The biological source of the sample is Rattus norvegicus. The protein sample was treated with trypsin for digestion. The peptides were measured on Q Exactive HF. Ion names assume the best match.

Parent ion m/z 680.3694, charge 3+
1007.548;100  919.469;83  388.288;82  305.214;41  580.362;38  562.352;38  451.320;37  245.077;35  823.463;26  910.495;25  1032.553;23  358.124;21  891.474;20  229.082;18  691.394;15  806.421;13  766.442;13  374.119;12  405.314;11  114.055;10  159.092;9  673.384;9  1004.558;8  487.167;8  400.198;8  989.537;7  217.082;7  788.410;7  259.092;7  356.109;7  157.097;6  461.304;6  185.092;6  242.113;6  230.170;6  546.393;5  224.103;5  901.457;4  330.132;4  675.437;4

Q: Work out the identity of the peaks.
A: 114.055 = b1+, 157.097 = internal PS-CO, 159.092 = imm(W), 185.092 = internal PS, 217.082 = internal DE-CO, 224.103 = internal PSG-H2O, 229.082 = b2+, 242.113 = internal PSG, 245.077 = internal DE, 259.092 = internal EE, 305.214 = cleaved tag, 330.132 = a3+, 356.109 = internal DEE-H2O, 358.124 = b3+, 374.119 = internal DEE, 451.320 = y1+, 487.167 = b4+, 546.393 = internal K[+304.2071]L, 562.352 = y2-H2O+, 580.362 = y2+, 673.384 = internal EEK[+304.2071]-H2O, 675.437 = internal EK[+304.2071]L, 691.394 = internal EEK[+304.2071], 766.442 = y3+, 806.421 = internal DEEK[+304.2071], 823.463 = y4+, 891.474 = a5+, 901.457 = b5-H2O+, 910.495 = y5+, 919.469 = b5+, 989.537 = y6-H2O+, 1004.558 = a6+, 1007.548 = y6+, 1032.553 = b6+

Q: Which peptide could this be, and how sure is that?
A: {"[+42.0106]-ADEEK[+304.2071]LPSGWEK[+304.2071]": "99%"}